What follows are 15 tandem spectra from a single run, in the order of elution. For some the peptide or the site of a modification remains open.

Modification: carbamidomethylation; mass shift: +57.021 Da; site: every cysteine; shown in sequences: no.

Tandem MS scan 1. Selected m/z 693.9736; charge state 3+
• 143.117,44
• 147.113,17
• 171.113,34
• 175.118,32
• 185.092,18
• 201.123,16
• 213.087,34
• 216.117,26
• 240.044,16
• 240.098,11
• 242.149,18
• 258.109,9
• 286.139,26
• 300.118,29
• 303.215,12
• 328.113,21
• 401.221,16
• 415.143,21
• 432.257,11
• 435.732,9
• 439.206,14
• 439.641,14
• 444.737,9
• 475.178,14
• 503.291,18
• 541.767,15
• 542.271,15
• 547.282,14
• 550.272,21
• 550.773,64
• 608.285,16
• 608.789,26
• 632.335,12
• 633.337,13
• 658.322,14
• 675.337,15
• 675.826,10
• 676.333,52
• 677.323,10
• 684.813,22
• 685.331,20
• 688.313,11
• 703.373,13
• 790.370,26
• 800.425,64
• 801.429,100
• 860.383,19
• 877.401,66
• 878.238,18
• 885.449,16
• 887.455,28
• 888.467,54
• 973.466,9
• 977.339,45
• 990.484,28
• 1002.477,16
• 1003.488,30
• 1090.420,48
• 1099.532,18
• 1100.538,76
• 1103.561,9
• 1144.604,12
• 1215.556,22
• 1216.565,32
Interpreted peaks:
ion	m/z
y1 +K	147.113
y2 +R	303.215
y4 +ED	547.282
y5 +E	676.333
y6 +N	790.370
y7 +S	877.401
y7(2+)	439.206
y8 +L	990.484
y9 +L	1103.561
b7(2+)	439.641
b8 +V	977.339
b9 +L	1090.420
y3-17	401.221
y5-18	658.322
y7-17	860.383
y8-17	973.466
b3-18	328.113
ID: CGQEEHDVLLSNEEDRK, carrying a sodium ion in place of a proton (+21.982 Da) at an undetermined site (strong, 90%)
Neutral mass: 2078.899 Da

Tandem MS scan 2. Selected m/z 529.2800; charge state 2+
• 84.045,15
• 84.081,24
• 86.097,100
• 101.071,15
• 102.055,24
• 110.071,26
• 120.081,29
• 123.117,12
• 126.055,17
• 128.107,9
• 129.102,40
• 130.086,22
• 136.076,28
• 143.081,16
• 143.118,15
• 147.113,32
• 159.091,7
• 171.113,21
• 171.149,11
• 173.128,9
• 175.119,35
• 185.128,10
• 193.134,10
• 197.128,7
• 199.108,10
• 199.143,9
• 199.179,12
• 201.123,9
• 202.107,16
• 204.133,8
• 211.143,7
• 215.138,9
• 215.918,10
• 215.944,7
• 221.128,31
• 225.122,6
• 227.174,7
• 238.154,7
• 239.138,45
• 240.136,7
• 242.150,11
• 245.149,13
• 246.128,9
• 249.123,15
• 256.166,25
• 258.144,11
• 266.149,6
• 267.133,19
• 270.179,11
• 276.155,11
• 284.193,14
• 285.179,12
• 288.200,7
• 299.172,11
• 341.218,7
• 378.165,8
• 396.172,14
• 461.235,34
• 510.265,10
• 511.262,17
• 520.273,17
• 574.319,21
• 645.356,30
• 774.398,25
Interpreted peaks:
ion	m/z
y1 +K	147.113
y2 +E	276.155
y4 +GQ	461.235
y5 +L	574.319
y6 +A	645.356
y7 +E	774.398
y1-18	129.102
y1-17	130.086
y2-18	258.144
b2-18	266.149
b2-17	267.133
b3-17	396.172
a1	143.081
a2	256.166
parent-18(2+)	520.273
internal-ALG	242.150
internal-LGQ	299.172
immonium E-18	84.045
immonium K-17	84.081
immonium L/I	86.097
immonium Q	101.071
immonium E	102.055
ID: (+42.01)-QLEALGQEK (moderate, 65%)
Neutral mass: 1056.545 Da

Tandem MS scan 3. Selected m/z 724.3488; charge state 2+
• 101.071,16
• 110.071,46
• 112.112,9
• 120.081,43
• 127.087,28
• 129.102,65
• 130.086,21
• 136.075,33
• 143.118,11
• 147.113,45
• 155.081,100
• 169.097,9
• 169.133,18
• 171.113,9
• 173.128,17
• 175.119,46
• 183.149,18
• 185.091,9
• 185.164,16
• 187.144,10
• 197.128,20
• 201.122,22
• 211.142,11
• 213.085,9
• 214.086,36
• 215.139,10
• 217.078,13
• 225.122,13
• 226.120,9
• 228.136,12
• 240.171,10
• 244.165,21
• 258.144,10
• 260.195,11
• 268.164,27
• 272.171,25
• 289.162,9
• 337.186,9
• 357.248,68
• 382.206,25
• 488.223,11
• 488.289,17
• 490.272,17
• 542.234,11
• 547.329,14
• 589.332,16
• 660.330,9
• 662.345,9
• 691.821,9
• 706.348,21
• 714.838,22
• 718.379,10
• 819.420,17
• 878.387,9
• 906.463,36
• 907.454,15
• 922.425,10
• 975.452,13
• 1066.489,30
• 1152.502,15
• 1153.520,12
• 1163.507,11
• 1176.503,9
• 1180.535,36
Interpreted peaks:
ion	m/z
y1 +K	147.113
y2 +I	260.195
y3 +P	357.248
y4 +M	488.289
y5 +T	589.332
y6 +E	718.379
y7 +T	819.420
y8 +S	906.463
y9 +C	1066.489
y10 +N	1180.535
b2 +(+26.02)-AG	155.081
b3 +L	268.164
b4 +N	382.206
b5 +C	542.234
y1-18	129.102
y1-17	130.086
y10-17	1163.507
a2	127.087
a3	240.171
ID: (+26.02)-AGLNCSTETMPIK (strong, 90%)
Share of listed intensity explained: 44% | Bond coverage: 11 of 12 | Neutral mass: 1446.683 Da

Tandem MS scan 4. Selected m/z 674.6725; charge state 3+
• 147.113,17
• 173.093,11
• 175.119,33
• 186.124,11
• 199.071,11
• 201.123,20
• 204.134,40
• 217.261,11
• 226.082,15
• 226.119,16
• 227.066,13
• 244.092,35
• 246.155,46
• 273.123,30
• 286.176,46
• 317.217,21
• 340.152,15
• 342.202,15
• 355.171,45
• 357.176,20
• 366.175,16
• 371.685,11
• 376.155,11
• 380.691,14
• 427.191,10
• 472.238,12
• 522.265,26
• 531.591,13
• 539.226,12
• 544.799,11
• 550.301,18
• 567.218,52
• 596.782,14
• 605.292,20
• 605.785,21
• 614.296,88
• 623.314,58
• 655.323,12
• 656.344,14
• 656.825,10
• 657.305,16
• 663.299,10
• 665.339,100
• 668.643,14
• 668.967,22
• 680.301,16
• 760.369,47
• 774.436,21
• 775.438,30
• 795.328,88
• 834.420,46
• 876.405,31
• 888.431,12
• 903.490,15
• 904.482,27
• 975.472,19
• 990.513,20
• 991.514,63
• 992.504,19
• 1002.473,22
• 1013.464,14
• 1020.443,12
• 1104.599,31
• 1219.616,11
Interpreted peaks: none
ID: no peptide assigned
Neutral mass: 2020.996 Da

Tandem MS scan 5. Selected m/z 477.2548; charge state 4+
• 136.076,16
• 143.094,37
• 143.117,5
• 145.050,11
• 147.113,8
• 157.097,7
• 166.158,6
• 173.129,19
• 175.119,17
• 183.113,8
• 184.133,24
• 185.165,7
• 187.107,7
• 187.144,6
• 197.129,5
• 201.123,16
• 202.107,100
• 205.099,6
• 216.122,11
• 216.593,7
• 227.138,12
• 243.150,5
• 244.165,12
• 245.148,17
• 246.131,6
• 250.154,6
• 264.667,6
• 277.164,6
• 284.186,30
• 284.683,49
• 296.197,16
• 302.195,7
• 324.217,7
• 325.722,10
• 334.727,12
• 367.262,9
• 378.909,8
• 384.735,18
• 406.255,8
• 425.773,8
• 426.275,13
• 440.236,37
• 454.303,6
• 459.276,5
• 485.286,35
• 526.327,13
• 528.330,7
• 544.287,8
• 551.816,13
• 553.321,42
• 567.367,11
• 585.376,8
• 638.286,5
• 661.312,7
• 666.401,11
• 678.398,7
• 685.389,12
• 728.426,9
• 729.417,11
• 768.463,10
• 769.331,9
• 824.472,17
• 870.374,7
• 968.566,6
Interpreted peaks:
ion	m/z
y1 +R	175.119
y4 +GHA	440.236
y5 +I	553.321
y5(2+)	277.164
y6 +I	666.401
y8 +GT	824.472
b2 +VT	201.123
b2-18	183.113
a2	173.129
ID: VTMGGDHSLAIGTIIGHAR (strong, 90%)
Share of listed intensity explained: 20% | Bond coverage: 6 of 18 | Neutral mass: 1904.990 Da

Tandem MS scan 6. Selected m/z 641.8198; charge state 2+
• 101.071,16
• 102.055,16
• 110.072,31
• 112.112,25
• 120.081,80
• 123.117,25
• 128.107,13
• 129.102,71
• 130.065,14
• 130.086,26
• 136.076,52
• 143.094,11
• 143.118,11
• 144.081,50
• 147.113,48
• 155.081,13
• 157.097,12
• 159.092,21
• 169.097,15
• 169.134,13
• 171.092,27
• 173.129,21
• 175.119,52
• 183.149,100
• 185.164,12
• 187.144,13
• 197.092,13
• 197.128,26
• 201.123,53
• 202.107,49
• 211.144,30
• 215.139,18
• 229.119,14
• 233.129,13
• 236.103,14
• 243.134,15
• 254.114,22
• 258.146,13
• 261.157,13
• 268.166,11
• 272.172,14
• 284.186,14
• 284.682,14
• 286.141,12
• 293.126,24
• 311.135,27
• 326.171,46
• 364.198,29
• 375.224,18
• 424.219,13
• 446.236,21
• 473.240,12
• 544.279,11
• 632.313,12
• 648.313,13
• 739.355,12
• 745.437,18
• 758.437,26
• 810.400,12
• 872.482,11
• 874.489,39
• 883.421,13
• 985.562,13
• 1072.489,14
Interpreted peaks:
ion	m/z
y1 +K	147.113
y2 +N	261.157
y3 +Y	424.219
y6 +VSE	739.355
y7 +A	810.400
y9 +DF	1072.489
b2 +(+26.02)-AL	211.144
b3 +D	326.171
b4 +F	473.240
b5 +A	544.279
y1-18	129.102
y1-17	130.086
a2	183.149
internal-AVS	258.146
immonium E	102.055
immonium F	120.081
immonium Y	136.076
ID: (+26.02)-ALDFAVSEYNK (strong, 90%)
Share of listed intensity explained: 37% | Bond coverage: 7 of 10 | Neutral mass: 1281.625 Da

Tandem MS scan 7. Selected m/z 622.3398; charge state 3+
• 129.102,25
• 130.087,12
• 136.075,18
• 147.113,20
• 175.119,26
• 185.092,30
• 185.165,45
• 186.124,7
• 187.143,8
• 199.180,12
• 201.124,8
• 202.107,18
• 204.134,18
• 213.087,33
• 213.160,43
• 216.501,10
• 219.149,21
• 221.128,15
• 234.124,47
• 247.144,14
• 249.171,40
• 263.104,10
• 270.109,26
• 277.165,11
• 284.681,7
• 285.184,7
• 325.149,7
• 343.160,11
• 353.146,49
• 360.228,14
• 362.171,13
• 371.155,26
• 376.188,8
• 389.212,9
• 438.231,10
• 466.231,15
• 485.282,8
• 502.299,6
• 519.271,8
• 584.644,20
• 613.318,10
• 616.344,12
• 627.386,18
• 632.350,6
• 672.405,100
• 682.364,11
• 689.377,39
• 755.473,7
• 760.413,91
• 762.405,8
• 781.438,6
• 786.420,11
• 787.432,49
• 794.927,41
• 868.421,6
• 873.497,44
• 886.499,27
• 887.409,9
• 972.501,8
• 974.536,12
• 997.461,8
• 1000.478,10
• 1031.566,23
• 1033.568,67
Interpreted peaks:
ion	m/z
y1 +K	147.113
y2 +G	204.134
y4 +GQ	389.212
y5 +L	502.299
y6 +N	616.344
y14(2+)	794.927
b2 +(+26.02)-IH	277.165
b11(2+)	682.364
y1-18	129.102
y1-17	130.087
y2-18	186.124
y14-17(2+)	786.420
a2	249.171
ID: (+26.02)-IHNDVDRFLINLGQGK (very weak, 35%)
Neutral mass: 1863.998 Da

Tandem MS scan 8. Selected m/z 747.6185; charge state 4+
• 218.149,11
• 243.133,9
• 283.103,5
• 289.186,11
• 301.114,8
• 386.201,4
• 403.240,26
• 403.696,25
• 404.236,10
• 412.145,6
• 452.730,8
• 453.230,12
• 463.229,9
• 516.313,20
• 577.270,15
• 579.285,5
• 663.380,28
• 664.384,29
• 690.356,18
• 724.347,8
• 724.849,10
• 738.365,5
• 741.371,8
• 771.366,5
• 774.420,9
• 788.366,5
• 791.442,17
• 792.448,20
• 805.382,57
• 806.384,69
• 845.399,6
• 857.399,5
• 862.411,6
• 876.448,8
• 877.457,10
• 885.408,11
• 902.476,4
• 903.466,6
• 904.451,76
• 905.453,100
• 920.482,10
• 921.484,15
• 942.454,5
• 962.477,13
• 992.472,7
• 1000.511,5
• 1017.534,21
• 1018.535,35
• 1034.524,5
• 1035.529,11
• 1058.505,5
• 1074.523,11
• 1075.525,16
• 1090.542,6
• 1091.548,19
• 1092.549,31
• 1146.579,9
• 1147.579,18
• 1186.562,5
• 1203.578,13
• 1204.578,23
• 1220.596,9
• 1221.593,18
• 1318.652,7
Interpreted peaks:
ion	m/z
y8	962.477
y9 +Q	1090.542
y16(2+)	885.408
b8	845.399
b9 +F	992.472
ID: EPYSGPTLFLLGGN(+0.98)STYVQPSHHSEIR (very weak, 25%); or EPYSGPTLFLLGGNSTYVQ(+0.98)PSHHSEIR (very weak, 10%)
Neutral mass: 2986.445 Da

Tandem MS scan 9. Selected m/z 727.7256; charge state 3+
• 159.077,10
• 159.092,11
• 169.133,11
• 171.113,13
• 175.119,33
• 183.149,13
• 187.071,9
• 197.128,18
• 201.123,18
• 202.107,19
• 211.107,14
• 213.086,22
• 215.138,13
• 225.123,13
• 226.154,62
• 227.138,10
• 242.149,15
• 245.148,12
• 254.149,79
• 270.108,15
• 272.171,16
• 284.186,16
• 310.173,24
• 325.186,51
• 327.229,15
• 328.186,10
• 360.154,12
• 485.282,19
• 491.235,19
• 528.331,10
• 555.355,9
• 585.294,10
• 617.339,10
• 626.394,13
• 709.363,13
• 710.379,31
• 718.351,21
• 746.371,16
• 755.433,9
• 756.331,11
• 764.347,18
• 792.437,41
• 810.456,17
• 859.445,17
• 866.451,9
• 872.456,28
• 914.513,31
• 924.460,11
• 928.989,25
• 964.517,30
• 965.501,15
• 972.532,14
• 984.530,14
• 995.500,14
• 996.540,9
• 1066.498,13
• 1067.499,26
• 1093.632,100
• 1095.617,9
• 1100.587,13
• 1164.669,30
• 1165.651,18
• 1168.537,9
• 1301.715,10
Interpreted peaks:
ion	m/z
y1 +R	175.119
y2 +P	272.171
y5 +AVI	555.355
y6 +A	626.394
y7 +E	755.433
y10 +PLQ	1093.632
y11 +A	1164.669
y12 +H	1301.715
y15(2+) +PAN	792.437
y16(2+) +C	872.456
y17(2+) +L	928.989
y18(2+) +A	964.517
b2 +(+26.02)-NL	254.149
b3 +A	325.186
b11-17	1168.537
b19-17(2+)	995.500
a2	226.154
internal-AV	171.113
internal-LQ	242.149
internal-PANHA	491.235
ID: (+26.02)-NLALCPANHAPLQEAAVIPR (moderate, 80%)
Neutral mass: 2180.155 Da

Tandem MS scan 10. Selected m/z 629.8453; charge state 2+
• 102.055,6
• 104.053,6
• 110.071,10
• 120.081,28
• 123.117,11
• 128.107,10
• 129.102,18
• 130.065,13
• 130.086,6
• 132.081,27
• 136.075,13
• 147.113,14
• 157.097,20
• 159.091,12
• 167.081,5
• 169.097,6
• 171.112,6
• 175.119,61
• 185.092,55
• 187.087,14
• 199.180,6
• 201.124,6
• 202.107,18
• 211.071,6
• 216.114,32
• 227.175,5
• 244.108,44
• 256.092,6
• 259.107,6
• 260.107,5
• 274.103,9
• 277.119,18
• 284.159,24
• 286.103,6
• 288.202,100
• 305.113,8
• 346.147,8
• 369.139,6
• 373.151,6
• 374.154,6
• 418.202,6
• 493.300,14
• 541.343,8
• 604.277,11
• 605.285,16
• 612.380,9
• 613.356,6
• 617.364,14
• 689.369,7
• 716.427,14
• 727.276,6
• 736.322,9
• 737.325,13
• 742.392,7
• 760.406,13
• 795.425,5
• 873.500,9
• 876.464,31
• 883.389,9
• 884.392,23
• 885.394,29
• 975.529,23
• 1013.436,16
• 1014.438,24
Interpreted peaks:
ion	m/z
y1 +R	175.119
y5	617.364
y6 +V	716.427
y7 +C	876.464
y8 +V	975.529
b2 +(+42.01)-AA	185.092
b3 +V	284.159
b2-18	167.081
a2	157.097
ID: (+42.01)-AAVVCVTLLDR (moderate, 80%)
Neutral mass: 1257.676 Da

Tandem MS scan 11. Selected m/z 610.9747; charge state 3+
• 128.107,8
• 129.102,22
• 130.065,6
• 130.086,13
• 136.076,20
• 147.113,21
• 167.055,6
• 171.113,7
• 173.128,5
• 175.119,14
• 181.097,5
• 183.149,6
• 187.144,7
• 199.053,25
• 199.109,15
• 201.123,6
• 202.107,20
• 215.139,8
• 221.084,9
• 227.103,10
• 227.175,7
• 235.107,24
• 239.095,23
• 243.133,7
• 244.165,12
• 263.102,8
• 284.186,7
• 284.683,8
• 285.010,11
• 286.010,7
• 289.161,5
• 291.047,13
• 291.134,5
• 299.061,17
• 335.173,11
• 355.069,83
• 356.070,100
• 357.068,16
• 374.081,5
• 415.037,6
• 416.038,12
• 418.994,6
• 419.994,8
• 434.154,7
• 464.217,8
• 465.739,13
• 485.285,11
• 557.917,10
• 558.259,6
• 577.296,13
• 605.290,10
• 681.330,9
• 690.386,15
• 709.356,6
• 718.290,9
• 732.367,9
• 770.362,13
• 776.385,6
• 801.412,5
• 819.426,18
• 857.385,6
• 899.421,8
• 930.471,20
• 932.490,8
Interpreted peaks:
ion	m/z
y1 +K	147.113
y3 +GM	335.173
y4 +E	464.217
y5 +I	577.296
y6 +I	690.386
y7 +E	819.426
b7	770.362
b8 +E	899.421
y1-18	129.102
y1-17	130.086
y7-18	801.412
parent-17(3+)	605.290
ID: (+26.02)-DGKTLNDELEIIEGMK (moderate, 75%)
Neutral mass: 1829.902 Da

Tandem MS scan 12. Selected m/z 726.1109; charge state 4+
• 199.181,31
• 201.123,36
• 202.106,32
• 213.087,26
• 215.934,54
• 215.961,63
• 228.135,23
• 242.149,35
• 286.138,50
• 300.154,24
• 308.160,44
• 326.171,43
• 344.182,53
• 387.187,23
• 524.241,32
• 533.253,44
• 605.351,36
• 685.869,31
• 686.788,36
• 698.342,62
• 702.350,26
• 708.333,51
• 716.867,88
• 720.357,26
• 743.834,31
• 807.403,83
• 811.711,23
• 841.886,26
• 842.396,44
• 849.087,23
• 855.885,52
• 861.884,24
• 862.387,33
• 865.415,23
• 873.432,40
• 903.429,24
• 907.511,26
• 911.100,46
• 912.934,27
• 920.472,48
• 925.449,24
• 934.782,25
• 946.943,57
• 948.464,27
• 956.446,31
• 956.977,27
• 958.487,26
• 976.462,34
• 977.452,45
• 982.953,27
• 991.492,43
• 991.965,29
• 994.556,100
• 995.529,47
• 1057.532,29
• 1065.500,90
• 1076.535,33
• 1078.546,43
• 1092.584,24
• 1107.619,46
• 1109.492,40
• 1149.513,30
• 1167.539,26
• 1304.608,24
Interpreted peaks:
ion	m/z
y5	605.351
y7 +SD	807.403
y8 +L	920.472
y10 +SA	1078.546
y20(3+)	702.350
y25(3+)	849.087
y27(3+) +DA	911.100
y28(3+) +A	934.782
b3 +VAD	286.138
b11	991.492
b14(2+) +LD(+37.96)D	686.788
b18(2+)	855.885
b27(3+)	873.432
b19-18(2+)	903.429
b20-18(2+)	946.943
b21-17(2+)	982.953
internal-GAL	242.149
internal-DAL	300.154
internal-DLP	326.171
internal-ALSD	387.187
ID: VADALANAAGHLDDLPGALSALSDLHAHK plus a potassium ion in place of a proton (+37.956 Da), site not determined (weak, 40%)
Neutral mass: 2900.414 Da

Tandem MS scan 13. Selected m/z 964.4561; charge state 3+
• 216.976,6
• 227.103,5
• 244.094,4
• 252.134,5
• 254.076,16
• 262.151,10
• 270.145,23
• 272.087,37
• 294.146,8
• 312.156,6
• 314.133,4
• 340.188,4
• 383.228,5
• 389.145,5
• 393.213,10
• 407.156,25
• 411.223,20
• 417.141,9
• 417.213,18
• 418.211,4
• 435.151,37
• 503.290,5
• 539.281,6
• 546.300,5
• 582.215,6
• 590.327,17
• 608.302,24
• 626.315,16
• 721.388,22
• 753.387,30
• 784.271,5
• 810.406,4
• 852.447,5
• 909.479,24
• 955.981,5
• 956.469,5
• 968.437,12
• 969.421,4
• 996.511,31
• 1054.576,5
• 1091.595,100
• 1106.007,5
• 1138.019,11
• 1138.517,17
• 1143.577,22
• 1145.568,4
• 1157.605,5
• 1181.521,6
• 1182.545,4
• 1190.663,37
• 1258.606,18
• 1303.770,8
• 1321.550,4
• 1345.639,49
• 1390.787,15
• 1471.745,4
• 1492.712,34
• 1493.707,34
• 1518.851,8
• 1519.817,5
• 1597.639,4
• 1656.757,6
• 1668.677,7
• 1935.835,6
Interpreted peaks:
ion	m/z
y12	1321.550
y14 +EF	1597.639
y15 +A	1668.677
y18 +PAV	1935.835
y18(2+)	968.437
y21(2+) +PEL	1138.019
y22(2+) +S	1181.521
b2 +(+42.01)-LN	270.145
b3 +F	417.213
b2-18	252.134
y21(2+) M+1	1138.517
ID: (+42.01)-LNFLSPELPAVAEFSTNETM(+15.99)GHSADR (very weak, 30%)
Neutral mass: 2890.346 Da

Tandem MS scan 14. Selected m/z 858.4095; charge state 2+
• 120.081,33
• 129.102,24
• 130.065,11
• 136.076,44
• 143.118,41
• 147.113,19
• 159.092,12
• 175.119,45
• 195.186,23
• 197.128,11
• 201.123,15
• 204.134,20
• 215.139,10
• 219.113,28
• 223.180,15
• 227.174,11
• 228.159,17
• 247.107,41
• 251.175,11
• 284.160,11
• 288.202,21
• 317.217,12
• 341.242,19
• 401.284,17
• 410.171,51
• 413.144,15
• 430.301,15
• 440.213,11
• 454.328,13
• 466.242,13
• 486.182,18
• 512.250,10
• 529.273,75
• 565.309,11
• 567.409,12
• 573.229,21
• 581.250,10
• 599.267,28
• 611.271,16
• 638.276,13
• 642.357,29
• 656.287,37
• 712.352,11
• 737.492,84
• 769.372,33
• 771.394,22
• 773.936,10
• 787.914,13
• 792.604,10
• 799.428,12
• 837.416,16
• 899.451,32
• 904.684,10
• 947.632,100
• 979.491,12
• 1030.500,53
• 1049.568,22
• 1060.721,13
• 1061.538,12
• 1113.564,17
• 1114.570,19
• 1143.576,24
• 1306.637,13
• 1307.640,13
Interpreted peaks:
ion	m/z
y1 +R	175.119
y4 +PQE	529.273
y5 +L	642.357
y6 +E	771.394
y7 +Q	899.451
y8 +M	1030.500
y9 +L	1143.576
y10 +Y	1306.637
b2 +(+42.01)-GF	247.107
b3 +Y	410.171
b4 +Y	573.229
y4-17	512.250
a2	219.113
immonium F	120.081
immonium Y	136.076
y10 M+1	1307.640
ID: (+42.01)-GFYYLMQELPQER (strong, 85%)
Share of listed intensity explained: 37% | Bond coverage: 9 of 12 | Neutral mass: 1714.804 Da

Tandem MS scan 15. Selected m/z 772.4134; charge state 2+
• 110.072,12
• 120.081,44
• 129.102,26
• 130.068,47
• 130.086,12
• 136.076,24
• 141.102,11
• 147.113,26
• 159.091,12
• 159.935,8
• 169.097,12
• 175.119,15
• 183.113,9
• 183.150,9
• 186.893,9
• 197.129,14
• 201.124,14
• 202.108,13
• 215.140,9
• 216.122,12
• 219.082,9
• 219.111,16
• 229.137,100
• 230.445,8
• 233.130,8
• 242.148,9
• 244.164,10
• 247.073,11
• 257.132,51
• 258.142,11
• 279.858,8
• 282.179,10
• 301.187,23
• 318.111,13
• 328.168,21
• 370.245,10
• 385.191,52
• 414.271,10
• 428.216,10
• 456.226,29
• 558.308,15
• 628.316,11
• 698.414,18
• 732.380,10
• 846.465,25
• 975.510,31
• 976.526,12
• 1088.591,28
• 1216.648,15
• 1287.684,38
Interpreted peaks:
ion	m/z
y1 +K	147.113
y2 +P	244.164
y3 +G	301.187
y4 +I	414.271
y8	846.465
y9 +E	975.510
y10 +L	1088.591
y12 +GA	1216.648
y13 +A	1287.684
b2 +(+26.02)-VM	257.132
b3 +A	328.168
b4 +G	385.191
b5 +A	456.226
y1-18	129.102
y1-17	130.086
a2	229.137
internal-GAL	242.148
immonium F	120.081
ID: (+26.02)-VMAGALEGDLFIGPK (weak, 45%); or (+26.02)-VMAGALEGDIFIGPK (weak, 45%)
Neutral mass: 1542.812 Da

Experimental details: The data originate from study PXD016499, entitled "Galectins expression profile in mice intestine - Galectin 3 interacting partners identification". This one is from Mus musculus. Sample conditions: strain: C57BL/6; material: jejunum enterocytes. The protein sample was treated with trypsin for digestion. Peptide fragmentation: HCD.